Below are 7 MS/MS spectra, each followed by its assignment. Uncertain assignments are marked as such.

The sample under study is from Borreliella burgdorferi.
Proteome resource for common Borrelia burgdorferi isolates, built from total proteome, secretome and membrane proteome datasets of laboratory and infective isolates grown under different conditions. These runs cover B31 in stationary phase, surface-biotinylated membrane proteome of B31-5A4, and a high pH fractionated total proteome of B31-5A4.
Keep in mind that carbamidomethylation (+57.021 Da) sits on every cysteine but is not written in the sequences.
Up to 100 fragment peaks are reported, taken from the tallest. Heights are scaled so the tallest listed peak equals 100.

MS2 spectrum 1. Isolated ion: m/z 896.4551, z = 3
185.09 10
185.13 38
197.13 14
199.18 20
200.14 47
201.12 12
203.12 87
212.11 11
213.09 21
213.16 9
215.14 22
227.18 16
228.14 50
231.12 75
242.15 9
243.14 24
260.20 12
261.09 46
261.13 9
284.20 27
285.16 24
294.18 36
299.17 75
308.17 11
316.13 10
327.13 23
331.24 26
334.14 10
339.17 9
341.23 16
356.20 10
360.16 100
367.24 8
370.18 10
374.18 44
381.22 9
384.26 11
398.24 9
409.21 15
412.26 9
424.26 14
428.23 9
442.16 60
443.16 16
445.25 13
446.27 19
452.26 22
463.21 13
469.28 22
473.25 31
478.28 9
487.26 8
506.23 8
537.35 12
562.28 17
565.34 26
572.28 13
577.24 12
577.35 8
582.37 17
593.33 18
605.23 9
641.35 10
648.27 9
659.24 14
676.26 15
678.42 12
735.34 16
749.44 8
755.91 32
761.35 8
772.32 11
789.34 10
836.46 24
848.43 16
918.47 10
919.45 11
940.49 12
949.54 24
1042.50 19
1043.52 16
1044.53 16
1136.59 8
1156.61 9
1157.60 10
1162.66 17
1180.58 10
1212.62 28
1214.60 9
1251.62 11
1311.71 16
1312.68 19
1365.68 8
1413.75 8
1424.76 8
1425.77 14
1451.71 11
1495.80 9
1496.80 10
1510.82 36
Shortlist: no confident match

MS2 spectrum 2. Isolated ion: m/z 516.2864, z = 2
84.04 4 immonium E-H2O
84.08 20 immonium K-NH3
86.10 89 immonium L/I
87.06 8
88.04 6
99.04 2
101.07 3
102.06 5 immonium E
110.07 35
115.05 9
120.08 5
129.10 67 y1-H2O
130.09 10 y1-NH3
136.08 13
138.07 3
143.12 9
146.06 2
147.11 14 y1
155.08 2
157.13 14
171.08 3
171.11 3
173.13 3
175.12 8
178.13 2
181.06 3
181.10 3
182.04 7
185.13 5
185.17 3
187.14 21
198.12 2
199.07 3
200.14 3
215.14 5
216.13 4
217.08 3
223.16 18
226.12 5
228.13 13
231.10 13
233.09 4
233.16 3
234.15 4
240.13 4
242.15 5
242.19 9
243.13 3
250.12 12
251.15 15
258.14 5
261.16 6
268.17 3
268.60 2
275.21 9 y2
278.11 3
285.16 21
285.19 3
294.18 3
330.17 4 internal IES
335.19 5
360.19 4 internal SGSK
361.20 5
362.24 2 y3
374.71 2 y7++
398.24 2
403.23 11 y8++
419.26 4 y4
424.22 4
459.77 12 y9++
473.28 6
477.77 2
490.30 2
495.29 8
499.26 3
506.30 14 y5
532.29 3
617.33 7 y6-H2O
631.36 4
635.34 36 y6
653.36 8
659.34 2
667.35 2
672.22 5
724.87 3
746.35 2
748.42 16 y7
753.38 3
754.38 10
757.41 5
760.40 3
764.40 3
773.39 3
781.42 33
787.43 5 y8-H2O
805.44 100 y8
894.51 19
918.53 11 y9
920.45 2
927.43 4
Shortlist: {"[Acetyl]-AIGIESGSKK": "fairly confident, 90%"}
PTMs: acetylation on the N-terminus; Chemical formula: C44H78N12O16; Stretches of unproven order: none

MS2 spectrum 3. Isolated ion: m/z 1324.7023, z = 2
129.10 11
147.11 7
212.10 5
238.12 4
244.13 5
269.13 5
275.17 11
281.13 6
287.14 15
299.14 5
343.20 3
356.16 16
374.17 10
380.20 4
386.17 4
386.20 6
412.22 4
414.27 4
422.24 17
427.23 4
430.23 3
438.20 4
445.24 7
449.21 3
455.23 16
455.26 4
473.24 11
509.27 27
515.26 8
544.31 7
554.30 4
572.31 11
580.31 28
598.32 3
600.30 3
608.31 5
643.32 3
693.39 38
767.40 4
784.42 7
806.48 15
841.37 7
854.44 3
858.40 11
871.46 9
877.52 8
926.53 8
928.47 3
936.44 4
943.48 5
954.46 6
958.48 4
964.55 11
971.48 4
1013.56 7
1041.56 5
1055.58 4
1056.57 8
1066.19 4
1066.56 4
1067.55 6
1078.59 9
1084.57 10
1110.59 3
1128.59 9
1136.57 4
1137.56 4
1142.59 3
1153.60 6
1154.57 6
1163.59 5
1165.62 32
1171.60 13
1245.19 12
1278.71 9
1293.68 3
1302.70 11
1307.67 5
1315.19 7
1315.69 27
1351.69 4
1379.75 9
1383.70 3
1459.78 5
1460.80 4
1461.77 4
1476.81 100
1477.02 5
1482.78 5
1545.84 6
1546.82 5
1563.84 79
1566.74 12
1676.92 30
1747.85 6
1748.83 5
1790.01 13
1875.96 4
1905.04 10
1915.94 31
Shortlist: no peptide assigned

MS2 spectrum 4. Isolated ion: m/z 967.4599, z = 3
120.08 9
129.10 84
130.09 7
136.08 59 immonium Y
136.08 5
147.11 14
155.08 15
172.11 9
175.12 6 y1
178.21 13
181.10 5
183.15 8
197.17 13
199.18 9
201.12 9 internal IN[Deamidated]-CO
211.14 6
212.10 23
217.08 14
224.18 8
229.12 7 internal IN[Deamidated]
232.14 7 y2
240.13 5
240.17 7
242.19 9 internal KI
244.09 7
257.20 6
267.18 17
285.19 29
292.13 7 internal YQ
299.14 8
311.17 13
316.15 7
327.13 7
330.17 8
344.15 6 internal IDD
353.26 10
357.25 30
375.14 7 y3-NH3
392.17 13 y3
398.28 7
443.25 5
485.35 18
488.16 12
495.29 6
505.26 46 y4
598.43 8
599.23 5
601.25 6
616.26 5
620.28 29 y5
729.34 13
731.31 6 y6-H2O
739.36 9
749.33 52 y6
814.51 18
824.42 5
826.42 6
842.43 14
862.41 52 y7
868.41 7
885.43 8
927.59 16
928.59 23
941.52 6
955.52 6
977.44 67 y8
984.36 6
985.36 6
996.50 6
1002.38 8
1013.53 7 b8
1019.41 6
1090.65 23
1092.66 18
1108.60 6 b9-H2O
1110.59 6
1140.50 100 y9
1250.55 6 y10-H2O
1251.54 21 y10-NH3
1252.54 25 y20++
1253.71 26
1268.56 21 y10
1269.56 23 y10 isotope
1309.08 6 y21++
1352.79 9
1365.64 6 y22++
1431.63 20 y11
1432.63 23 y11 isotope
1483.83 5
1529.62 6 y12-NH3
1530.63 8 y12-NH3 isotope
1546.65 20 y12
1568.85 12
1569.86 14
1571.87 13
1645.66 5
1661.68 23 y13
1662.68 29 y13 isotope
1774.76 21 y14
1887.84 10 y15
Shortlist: {"[Acetyl]-KIIN[Deamidated]EDEKIIDDYQYDIEDLCGR": "confident, 99%"}
PTMs: acetylation on the N-terminus and deamidation on N4; Chemical formula: C125H194N30O47S; Stretches of unproven order: N4-K8

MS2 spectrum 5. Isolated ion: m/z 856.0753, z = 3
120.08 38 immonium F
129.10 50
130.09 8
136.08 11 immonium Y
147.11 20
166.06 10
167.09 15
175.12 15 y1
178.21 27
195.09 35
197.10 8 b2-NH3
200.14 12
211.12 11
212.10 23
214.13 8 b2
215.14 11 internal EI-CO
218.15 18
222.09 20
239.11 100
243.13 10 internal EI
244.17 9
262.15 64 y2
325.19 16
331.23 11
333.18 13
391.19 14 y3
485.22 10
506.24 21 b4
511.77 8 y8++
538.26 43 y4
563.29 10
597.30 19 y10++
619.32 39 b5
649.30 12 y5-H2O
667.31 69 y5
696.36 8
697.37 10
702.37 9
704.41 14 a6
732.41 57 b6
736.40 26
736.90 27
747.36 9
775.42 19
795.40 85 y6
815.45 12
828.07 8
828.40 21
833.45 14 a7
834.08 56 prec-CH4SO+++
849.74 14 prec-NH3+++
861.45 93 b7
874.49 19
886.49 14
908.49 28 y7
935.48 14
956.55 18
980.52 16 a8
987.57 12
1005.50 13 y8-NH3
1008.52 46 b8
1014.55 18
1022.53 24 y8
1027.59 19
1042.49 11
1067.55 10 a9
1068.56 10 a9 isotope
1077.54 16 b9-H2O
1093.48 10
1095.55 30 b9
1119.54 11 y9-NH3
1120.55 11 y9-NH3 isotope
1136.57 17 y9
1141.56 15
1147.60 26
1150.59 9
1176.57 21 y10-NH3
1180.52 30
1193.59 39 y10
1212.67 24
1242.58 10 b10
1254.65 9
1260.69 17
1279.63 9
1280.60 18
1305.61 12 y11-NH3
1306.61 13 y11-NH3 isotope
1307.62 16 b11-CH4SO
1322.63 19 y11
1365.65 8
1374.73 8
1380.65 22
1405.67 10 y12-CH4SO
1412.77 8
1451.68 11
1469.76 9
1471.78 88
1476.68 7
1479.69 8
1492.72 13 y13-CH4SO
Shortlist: {"GRYEIIEFSM[Oxidation]EGNNLKEFESR selected as M+2": "confident, 99%"}
PTMs: oxidation on M10; Chemical formula: C111H170N30O38S; Stretches of unproven order: G1-R2, Y3-E4

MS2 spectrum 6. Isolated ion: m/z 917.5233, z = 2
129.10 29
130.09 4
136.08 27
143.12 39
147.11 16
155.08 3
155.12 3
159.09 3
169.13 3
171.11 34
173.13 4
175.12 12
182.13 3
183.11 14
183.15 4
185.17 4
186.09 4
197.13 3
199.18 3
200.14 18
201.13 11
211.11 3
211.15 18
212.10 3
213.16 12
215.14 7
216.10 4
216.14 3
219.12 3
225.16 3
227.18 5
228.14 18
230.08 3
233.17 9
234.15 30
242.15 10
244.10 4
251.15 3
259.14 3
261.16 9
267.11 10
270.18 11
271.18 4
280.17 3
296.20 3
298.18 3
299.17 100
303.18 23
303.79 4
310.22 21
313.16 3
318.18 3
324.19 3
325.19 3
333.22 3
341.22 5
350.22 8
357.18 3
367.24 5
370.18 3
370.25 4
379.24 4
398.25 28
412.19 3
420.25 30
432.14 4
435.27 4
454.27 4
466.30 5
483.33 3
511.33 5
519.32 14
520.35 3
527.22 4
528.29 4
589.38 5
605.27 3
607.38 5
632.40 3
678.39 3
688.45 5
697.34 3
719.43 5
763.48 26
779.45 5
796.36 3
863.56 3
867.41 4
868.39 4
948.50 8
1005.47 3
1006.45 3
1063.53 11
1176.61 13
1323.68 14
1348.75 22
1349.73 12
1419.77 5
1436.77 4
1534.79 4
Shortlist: not identified

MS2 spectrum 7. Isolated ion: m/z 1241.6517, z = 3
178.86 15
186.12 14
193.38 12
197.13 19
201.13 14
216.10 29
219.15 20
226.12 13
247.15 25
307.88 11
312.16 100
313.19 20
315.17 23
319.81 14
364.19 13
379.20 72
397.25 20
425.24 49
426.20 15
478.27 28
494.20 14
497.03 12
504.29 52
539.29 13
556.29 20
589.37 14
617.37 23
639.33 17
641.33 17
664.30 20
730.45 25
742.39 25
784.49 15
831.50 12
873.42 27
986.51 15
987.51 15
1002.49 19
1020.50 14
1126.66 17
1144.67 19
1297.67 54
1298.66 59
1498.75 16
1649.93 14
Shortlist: unidentified